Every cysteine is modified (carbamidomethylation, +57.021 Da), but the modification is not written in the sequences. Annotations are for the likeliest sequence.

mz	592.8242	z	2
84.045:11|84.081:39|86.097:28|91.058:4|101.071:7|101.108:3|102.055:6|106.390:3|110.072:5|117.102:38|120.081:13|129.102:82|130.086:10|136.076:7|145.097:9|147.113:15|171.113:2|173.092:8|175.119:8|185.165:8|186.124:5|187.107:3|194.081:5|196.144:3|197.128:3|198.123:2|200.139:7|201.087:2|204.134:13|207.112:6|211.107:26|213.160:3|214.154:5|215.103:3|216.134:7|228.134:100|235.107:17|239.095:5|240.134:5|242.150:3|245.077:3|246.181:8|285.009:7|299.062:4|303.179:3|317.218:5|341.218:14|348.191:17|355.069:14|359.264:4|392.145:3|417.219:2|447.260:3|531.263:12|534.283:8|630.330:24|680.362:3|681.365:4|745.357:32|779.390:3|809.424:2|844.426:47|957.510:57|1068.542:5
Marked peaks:
175.119 y1 +R
303.179 y3 +GA
417.219 y4 +N
531.263 y5 +N
630.330 y6 +V
745.357 y7 +D
844.426 y8 +V
957.510 y9 +I
228.134 b2 +VQ
341.218 b3 +I
1068.542 y10-NH3
534.283 y10-H2O²⁺
211.107 b2-NH3
200.139 a2
185.165 int. IV-CO
187.107 int. VD-CO
213.160 int. IV
214.154 int. QI-CO
215.103 int. VD
242.150 int. QI
84.045 Q-NH3 immonium
86.097 L/I immonium
101.071 Q immonium
Matches:
  VQIVDVNNGAR (firm)
Modified residues: none
Formula: C49H85N17O17
Precursor error: +2.5 ppm
Intensity explained: 51%
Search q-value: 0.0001
From protein: Aspartate 1-decarboxylase (panD, A0AAQ2UB08)
Protein's organism: Roseburia intestinalis
Observed mass: 1183.634 Da

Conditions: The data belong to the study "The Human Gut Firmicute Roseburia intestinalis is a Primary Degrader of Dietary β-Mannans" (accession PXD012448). The biological source of the sample is Roseburia intestinalis L1-82. Sample conditions: strain: L1-82; genome: PRJNA30005; medium: YCFA with 0.5% glucose; time: mid-exponential phase. The sample was digested using trypsin. Mass spectrometer Q Exactive, fragmentation HCD.